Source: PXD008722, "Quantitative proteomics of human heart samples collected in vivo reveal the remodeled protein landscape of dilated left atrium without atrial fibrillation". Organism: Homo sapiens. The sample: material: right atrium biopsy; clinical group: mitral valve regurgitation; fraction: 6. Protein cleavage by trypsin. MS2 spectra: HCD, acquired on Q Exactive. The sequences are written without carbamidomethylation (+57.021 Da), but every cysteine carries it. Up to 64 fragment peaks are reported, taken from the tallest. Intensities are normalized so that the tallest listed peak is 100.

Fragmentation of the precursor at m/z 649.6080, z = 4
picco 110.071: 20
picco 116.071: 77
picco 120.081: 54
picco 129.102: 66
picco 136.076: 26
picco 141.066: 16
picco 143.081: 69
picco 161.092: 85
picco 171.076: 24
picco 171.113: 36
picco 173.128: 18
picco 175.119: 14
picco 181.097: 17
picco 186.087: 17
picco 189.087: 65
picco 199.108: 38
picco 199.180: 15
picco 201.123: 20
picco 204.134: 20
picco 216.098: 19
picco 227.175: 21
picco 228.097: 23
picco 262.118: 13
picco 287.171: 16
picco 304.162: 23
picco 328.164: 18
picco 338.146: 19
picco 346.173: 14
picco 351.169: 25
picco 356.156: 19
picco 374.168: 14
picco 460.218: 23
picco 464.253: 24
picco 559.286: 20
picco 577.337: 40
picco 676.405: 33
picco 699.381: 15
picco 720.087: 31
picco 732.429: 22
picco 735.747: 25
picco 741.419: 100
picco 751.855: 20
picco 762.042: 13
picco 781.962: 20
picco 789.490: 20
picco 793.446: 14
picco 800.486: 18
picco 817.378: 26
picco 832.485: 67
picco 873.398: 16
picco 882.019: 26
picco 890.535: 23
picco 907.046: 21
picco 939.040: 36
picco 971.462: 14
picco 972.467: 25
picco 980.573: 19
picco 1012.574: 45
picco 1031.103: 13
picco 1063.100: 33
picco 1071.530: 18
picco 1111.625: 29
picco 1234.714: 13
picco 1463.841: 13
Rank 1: STGGAPTFNVTVTKTDKTLVLLM[+15.9949]GK 99%
Theoretical neutral mass: 2594.3989 Da | Precursor mass error: +1.5 ppm | Share of listed intensity explained: 72% | Backbone bonds with an ion: 17 of 24 | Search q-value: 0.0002 | Protein: Profilin-1 (PFN1, P07737) | Residues: 92-116 | Protein's organism: Homo sapiens | Observed mass: 2594.403 Da
Annotated peaks: {"y2": 204.13, "y3": 351.17, "y4": 464.25, "y5": 577.34, "y6": 676.41, "y7": 789.49, "y8": 890.54, "y11": 1234.71, "y13": 1463.84, "y13++": 732.43, "y14++": 781.96, "y15++": 832.49, "y16++": 882.02, "y17++": 939.04, "y18++": 1012.57, "y19++": 1063.10, "y20++": 1111.63, "y20+++": 741.42, "b2": 189.09, "b5": 374.17, "y1-H2O": 129.10, "y3-CH4SO": 287.17, "y15-CH4SO++": 800.49, "y17-CH4SO++": 907.05, "y18-CH4SO++": 980.57, "y19-CH4SO++": 1031.10, "b2-H2O": 171.08, "b3-H2O": 228.10, "b5-H2O": 356.16, "a2": 161.09, "a5": 346.17, "int. PT-CO": 171.11, "int. VT-CO": 173.13, "int. PT-H2O": 181.10, "int. GGA": 186.09, "int. PT": 199.11, "int. LL-CO": 199.18, "int. VT": 201.12, "int. TGG": 216.10, "int. LL": 227.18, "int. FN": 262.12, "int. PTFN": 460.22, "int. PTFNV": 559.29, "immonium F": 120.08}